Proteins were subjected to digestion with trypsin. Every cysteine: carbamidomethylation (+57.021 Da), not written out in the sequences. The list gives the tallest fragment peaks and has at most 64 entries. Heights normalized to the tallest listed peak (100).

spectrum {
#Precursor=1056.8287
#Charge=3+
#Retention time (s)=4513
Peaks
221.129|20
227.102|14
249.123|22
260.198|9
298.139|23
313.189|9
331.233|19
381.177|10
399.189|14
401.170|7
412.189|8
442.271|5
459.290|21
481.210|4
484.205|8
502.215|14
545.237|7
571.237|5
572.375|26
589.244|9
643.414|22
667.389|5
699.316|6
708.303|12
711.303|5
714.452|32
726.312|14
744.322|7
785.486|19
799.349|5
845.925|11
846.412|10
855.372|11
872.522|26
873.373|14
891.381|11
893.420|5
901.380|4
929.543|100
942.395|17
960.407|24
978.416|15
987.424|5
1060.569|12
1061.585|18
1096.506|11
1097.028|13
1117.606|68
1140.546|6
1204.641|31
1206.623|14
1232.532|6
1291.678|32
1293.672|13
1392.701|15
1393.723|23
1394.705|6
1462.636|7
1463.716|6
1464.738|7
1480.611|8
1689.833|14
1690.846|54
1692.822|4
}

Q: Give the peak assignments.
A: {"221.129": "a2", "227.102": "int(PE)", "249.123": "b2", "260.198": "y2", "298.139": "int(PEA)", "313.189": "int(ALQ)", "331.233": "y3", "399.189": "int(TPEA)", "401.170": "int(PSSE)", "412.189": "b3", "442.271": "y4-NH3", "459.290": "y4", "481.210": "b4-H2O", "502.215": "int(PSSET)", "572.375": "y5", "643.414": "y6", "714.452": "y7", "726.312": "b7-H2O", "744.322": "b7", "785.486": "y8", "872.522": "y9", "873.373": "b8-H2O", "891.381": "b8", "929.543": "y10", "960.407": "b9-H2O", "978.416": "b9", "1060.569": "y11", "1117.606": "y12", "1204.641": "y13", "1291.678": "y14", "1392.701": "y15", "1689.833": "y18"}

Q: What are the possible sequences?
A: TFYSSSAFSPSSETPEATSSGMGSAAALQALK
Estimated confidence: 99%